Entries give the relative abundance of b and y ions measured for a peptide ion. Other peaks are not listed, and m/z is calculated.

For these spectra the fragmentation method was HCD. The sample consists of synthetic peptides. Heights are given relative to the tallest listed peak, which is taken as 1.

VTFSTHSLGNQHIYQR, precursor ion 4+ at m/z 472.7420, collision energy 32
175.119; 0.831 y1+
201.123; 1.000 b2+
303.178; 0.088 y2+
358.696; 0.143 y5++
451.565; 0.550 y11+++
466.241; 0.741 y3+
485.248; 0.224 y12+++
508.257; 0.400 y8++
514.259; 0.238 y13+++
563.281; 0.577 y14+++
564.799; 0.121 y9++
579.325; 0.678 y4+
596.964; 0.284 y15+++
608.315; 0.776 y10++
655.318; 0.099 b12++
673.330; 0.101 b6+
676.845; 0.263 y11++
716.384; 0.257 y5+
770.884; 0.329 y13++
844.419; 0.316 y14++
844.442; 0.316 y6+
1015.507; 0.106 y8+
1215.623; 0.125 y10+

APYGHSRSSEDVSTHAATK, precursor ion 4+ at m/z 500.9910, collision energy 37
147.113; 0.954 y1+
169.097; 0.815 b2+
248.160; 0.711 y2+
264.150; 0.553 y5++
319.198; 0.530 y3+
390.235; 0.764 y4+
407.725; 0.271 y8++
527.294; 0.452 y5+
538.261; 0.650 y15+++
557.268; 0.738 y16+++
594.257; 0.480 b11++
611.622; 0.321 y17+++
643.792; 0.365 b12++
715.373; 1.000 y7+
738.358; 0.292 y14++
835.398; 0.373 y16++

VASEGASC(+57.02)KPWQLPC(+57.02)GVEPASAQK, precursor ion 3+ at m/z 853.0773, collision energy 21
147.113; 0.013 y1+
171.113; 0.094 b2+
258.145; 0.058 b3+
275.171; 0.014 y2+
346.208; 0.010 y3+
387.187; 0.055 b4+
433.241; 0.015 y4+
444.209; 0.023 b5+
515.246; 0.092 b6+
523.750; 0.013 y10++
572.277; 1.000 y11++
587.271; 0.011 b11++
601.330; 0.125 y6+
602.278; 0.017 b7+
628.819; 0.184 y12++
651.301; 0.203 b12++
692.848; 0.024 y13++
707.843; 0.309 b13++
730.373; 0.082 y7+
756.369; 0.029 b14++
762.309; 0.023 b8+
829.441; 0.023 y8+
834.414; 0.045 y15++
836.385; 0.018 b15++
864.895; 0.010 b16++
886.463; 0.070 y9+
890.404; 0.029 b9+
898.462; 0.027 y16++
914.429; 0.023 b17++
978.477; 0.039 y17++
978.951; 0.070 b18++
987.456; 0.004 b10+
1021.993; 0.100 y18++
1046.494; 0.044 y10+
1057.511; 0.047 y19++
1062.996; 0.004 b20++
1086.022; 0.124 y20++
1143.546; 0.558 y11+
1150.544; 0.026 y21++
1173.536; 0.024 b11+
1194.060; 0.068 y22++
1229.578; 0.015 y23++
1256.630; 0.044 y12+
1301.594; 0.049 b12+
1384.689; 0.004 y13+
1414.678; 0.169 b13+

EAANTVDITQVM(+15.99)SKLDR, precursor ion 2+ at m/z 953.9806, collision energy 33
175.119; 0.390 y1+
201.087; 0.238 b2+
272.124; 0.110 b3+
290.146; 0.087 y2+
386.167; 0.196 b4+
403.230; 0.222 y3+
487.215; 0.234 b5+
531.325; 0.084 y4+
603.829; 0.086 y10++
618.357; 0.259 y5+
661.343; 0.057 y11++
761.401; 0.075 y13++
765.392; 0.379 y6+
818.422; 0.104 y14++
853.941; 0.171 y15++
864.461; 0.322 y7+
992.519; 0.369 y8+
1093.567; 1.000 y9+
1206.651; 0.401 y10+
1321.678; 0.878 y11+
1420.746; 0.289 y12+

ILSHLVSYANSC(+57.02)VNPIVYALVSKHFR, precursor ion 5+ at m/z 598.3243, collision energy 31
175.119; 0.102 y1+
227.175; 0.147 b2+
230.127; 0.016 y3++
282.679; 0.032 b5++
322.187; 0.080 y2+
332.213; 0.028 b6++
337.690; 0.028 y5++
387.224; 0.037 y6++
443.767; 0.157 y7++
451.266; 0.101 b4+
457.261; 0.069 b8++
459.246; 0.213 y3+
477.282; 0.294 y12+++
479.285; 0.152 y8++
492.779; 0.099 b9++
515.296; 0.043 y13+++
549.801; 0.194 b10++
560.817; 0.343 y9++
564.350; 0.107 b5+
587.341; 0.102 y4+
593.317; 0.187 b11++
601.663; 0.042 y15+++
610.351; 0.868 y10++
663.419; 0.209 b6+
666.893; 0.217 y11++
674.373; 0.341 y5+
715.419; 1.000 y12++
750.451; 0.193 b7+
772.441; 0.412 y13++
773.442; 0.405 y6+
821.975; 0.129 y14++
886.526; 0.169 y7+
901.990; 0.043 y15++
913.514; 0.106 b8+
957.563; 0.154 y8+
984.551; 0.164 b9+
1098.594; 0.058 b10+
1120.626; 0.196 y9+
1185.626; 0.038 b11+
1219.695; 0.092 y10+

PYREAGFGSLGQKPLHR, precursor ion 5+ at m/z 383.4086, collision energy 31
175.119; 0.163 y1+
261.661; 0.038 y4++
273.637; 0.020 b4++
309.156; 0.022 b5++
312.178; 0.105 y2+
316.863; 0.010 y8+++
325.708; 0.072 y5++
337.666; 0.071 b6++
389.738; 0.011 y6++
411.201; 0.035 b7++
417.224; 0.030 b3+
418.248; 0.335 y7++
425.262; 0.055 y3+
439.711; 0.063 b8++
474.791; 0.084 y8++
483.227; 0.031 b9++
522.315; 1.000 y4+
546.267; 0.027 b4+
546.817; 0.026 y10++
617.304; 0.033 b5+
650.410; 0.173 y5+
674.326; 0.211 b6+
696.357; 0.024 b13++
821.394; 0.031 b7+
835.490; 0.022 y7+
878.416; 0.162 b8+
965.448; 0.011 b9+

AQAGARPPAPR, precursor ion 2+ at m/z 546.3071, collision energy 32
175.119; 0.245 y1+
200.103; 0.542 b2+
269.161; 0.027 y5++
271.140; 0.151 b3+
272.172; 0.115 y2+
328.162; 0.029 b4+
347.211; 0.058 y6++
411.241; 0.029 y8++
440.262; 0.025 y4+
446.759; 0.095 y9++
510.789; 0.044 y10++
537.314; 1.000 y5+
555.300; 0.469 b6+
820.442; 0.264 b9+
892.511; 0.071 y9+
917.495; 0.125 b10+

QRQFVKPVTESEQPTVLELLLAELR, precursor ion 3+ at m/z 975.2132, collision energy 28
175.119; 0.115 y1+
288.203; 0.114 y2+
417.246; 0.054 y3+
488.283; 0.171 y4+
560.294; 0.067 b4+
601.367; 0.156 y5+
607.338; 0.088 b10++
650.854; 0.051 b11++
659.362; 0.400 b5+
683.919; 0.159 y12++
714.451; 0.115 y6+
715.375; 0.208 b12++
779.405; 0.637 b13++
787.457; 0.453 b6+
827.535; 0.175 y7+
878.455; 0.053 b15++
927.989; 0.063 b16++
956.578; 0.266 y8+
983.578; 0.089 b8+
984.531; 0.081 b17++
1049.052; 0.041 b18++
1069.662; 0.368 y9+
1105.594; 0.086 b19++
1168.730; 0.110 y10+
1269.778; 0.093 y11+
1300.701; 0.049 b11+
1366.830; 1.000 y12+
1429.743; 0.061 b12+
1494.889; 0.093 y13+
1557.802; 0.147 b13+

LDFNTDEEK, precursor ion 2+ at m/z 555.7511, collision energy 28
147.113; 0.041 y1+
229.118; 0.525 b2+
276.155; 0.073 y2+
376.187; 0.049 b3+
405.198; 0.052 y3+
441.696; 0.124 y7++
490.230; 0.022 b4+
520.225; 0.098 y4+
591.277; 0.006 b5+
621.273; 0.274 y5+
735.316; 0.410 y6+
835.347; 0.004 b7+
882.384; 1.000 y7+
997.411; 0.687 y8+

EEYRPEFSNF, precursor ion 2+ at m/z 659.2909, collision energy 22
166.086; 1.000 y1+
259.092; 0.273 b2+
280.129; 0.658 y2+
367.161; 0.374 y3+
422.156; 0.024 b3+
476.214; 0.033 b7++
514.230; 0.143 y4+
519.730; 0.138 b8++
576.751; 0.525 b9++
578.257; 0.458 b4+
740.325; 0.446 y6+
804.352; 0.340 b6+
896.426; 0.166 y7+
951.421; 0.751 b7+
1038.453; 0.855 b8+
1059.489; 0.400 y8+
1152.496; 0.968 b9+

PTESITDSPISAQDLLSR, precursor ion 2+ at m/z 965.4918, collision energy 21
175.119; 0.218 y1+
262.151; 0.265 y2+
328.150; 0.266 b3+
375.235; 0.183 y3+
415.182; 0.210 b4+
488.319; 0.152 y4+
528.266; 0.429 b5+
603.346; 0.102 y5+
629.314; 0.220 b6+
731.405; 0.116 y6+
744.341; 0.620 b7+
802.442; 0.154 y7+
831.373; 0.442 b8+
889.474; 0.417 y8+
916.965; 0.104 y17++
1041.510; 0.255 b10+
1099.611; 1.000 y10+
1186.643; 0.717 y11+
1301.670; 0.372 y12+
1327.638; 0.081 b13+
1402.717; 0.883 y13+
1602.833; 0.085 y15+
1668.833; 0.064 b16+

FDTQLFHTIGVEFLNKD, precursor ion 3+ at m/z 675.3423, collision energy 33
134.045; 0.204 y1+
262.140; 0.508 y2+
263.103; 1.000 b2+
364.150; 0.167 b3+
376.183; 0.580 y3+
489.267; 0.163 y4+
636.335; 0.468 y5+
765.378; 0.203 y6+
766.909; 0.183 y13++
881.462; 0.399 y15++
921.468; 0.668 y8+
938.976; 0.192 y16++
1034.552; 0.198 y9+
1160.573; 0.149 b10+
1272.658; 0.167 y11+

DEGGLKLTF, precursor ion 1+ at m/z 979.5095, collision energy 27
359.120; 0.388 b4+
472.204; 0.483 b5+
508.313; 0.391 y4+
600.299; 0.237 b6+
621.397; 0.053 y5+
678.419; 0.047 y6+
713.383; 1.000 b7+
735.440; 0.126 y7+
814.430; 0.598 b8+
864.483; 0.089 y8+